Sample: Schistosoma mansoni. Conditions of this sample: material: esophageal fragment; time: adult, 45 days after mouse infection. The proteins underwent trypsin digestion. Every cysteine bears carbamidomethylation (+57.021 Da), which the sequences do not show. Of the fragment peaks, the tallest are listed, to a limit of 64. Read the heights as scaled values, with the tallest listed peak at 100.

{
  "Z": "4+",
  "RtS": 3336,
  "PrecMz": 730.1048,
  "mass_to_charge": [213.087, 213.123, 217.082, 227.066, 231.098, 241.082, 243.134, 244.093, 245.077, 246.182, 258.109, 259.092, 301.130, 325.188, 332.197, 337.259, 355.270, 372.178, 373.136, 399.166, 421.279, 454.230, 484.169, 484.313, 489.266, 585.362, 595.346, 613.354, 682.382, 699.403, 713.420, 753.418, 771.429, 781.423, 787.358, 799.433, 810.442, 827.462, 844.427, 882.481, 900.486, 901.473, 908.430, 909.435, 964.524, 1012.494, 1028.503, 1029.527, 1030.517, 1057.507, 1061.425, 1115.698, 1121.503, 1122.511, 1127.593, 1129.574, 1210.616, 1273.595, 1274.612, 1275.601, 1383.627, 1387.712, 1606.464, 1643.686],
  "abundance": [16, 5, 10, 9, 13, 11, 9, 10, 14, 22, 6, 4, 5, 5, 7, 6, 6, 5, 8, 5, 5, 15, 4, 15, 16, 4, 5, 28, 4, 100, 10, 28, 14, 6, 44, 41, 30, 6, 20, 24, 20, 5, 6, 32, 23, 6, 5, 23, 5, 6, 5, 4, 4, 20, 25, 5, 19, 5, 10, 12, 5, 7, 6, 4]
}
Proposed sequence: KLLEEWTEEDEQLM[+15.9949]YHQPINEVK (very high, 99%)
Mods: oxidation on M14; Elemental formula: C129H197N31O44S; Calculated mass: 2916.3851 Da; Error: +1.7 ppm; Source protein: ATP synthase subunit b (G4VJX8); Species: Schistosoma mansoni; Order taken from the database: K1-L3, E9-D10, E11-Q12, P18-I19, N20-E21, V22-K23
Explained peaks: 213.087: internal TE-H2O, 217.082: internal ED-CO, 227.066: internal ED-H2O, 231.098: internal TE, 241.082: internal EE-H2O, 243.134: internal LE, 244.093: internal NE, 245.077: internal ED, 246.182: y2+, 258.109: internal EQ, 259.092: internal EE, 301.130: internal YH, 325.188: internal PIN, 337.259: b3-H2O+, 355.270: b3+, 372.178: internal LEE, 373.136: internal DEQ, 454.230: internal PINE, 484.313: b4+, 489.266: y4+, 585.362: a5+, 595.346: b5-H2O+, 613.354: b5+, 682.382: y6-NH3+, 699.403: y6+, 781.423: b6-H2O+, 799.433: b6+, 810.442: y7-NH3+, 827.462: y7+, 882.481: b7-H2O+, 900.486: b7+, 964.524: y8+, 1012.494: b8-NH3+, 1029.527: b8+, 1127.593: y9+, 1210.616: y10-CH4SO+, 1273.595: b10+, 1274.612: y10+, 1387.712: y11+